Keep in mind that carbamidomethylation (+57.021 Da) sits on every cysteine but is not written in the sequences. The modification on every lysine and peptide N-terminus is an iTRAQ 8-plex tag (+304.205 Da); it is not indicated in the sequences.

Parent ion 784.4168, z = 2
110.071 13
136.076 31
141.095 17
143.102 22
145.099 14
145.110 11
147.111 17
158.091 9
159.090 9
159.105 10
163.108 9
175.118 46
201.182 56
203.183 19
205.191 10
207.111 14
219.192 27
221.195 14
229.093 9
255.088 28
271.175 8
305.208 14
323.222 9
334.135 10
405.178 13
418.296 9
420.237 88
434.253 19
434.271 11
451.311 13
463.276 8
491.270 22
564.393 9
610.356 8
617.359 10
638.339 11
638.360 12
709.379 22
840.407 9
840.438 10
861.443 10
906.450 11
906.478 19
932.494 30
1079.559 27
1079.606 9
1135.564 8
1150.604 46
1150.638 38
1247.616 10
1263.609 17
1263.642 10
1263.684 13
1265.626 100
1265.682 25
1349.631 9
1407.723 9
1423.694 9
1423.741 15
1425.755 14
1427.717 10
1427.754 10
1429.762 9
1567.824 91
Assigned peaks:
175.118,y1 +R
906.478,y8
434.253,b1 +E
158.091,y1-NH3
1567.824,parent
Sequence: ELDLEAAFAER
Confidence: 70%
Competing matches: EQSRGGRFGGGR 5%
Neutral mass: 1566.819 Da

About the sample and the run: Sampled organism(s): Arachis hypogaea. Conditions of this sample: run type: fraction series; material: shell; extract: high-pH reversed-phase peptide fraction; itraq channels: mixed treatment conditions. The enzyme used for digestion was trypsin. The mass spectrometer used for acquisition was TripleTOF 5600.